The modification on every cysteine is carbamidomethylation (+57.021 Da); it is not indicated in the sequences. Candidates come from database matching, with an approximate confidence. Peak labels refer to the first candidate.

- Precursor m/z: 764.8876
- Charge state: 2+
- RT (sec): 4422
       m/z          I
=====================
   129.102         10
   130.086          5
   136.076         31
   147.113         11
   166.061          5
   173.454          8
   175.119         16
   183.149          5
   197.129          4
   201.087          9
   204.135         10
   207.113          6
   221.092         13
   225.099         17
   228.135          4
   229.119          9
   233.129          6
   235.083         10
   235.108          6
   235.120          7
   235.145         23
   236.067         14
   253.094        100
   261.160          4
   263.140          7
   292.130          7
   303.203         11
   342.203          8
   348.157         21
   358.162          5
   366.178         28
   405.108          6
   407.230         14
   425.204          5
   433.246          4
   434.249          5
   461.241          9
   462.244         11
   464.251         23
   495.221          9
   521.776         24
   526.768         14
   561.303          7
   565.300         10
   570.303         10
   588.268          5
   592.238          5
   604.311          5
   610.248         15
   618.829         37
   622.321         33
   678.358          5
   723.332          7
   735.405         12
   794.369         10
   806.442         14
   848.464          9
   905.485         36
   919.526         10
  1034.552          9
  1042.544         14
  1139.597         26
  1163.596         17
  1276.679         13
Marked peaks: 129.102 -> y1-18; 130.086 -> y1-17; 136.076 -> imm(Y); 147.113 -> y1; 225.099 -> a2; 229.119 -> internal-DI; 235.083 -> b2-18; 253.094 -> b2; 358.162 -> internal-LED; 366.178 -> b3; 407.230 -> y3; 464.251 -> y4; 495.221 -> b4; 565.300 -> y5; 592.238 -> b5-18; 604.311 -> y6-18; 610.248 -> b5; 622.321 -> y6; 723.332 -> b6; 735.405 -> y7; 794.369 -> b7; 806.442 -> y8; 919.526 -> y9; 1034.552 -> y10; 1163.596 -> y11; 1276.679 -> y12
Best candidate: DHLEDIAIGTGPYK
Confidence: high, 99%
Mods: none | Molecular formula: C68H105N17O23 | Calculated mass: 1527.7569 Da | Precursor mass error: +2.4 ppm | Cleavages seen: 11 of 13 | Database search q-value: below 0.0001 | Measured neutral mass: 1527.761 Da | Order not fixed by the main ion series: D1-H2, P12-Y13

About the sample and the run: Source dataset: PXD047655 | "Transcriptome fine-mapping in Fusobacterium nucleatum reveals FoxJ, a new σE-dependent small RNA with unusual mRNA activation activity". The sample originates from Fusobacterium nucleatum subsp. nucleatum ATCC 23726. Conditions of this sample: strain: ATCC 23726; material: cells; genome: NZ_CP028109.1. Digestion: trypsin. The instrument was Orbitrap Fusion, and the fragmentation method was HCD.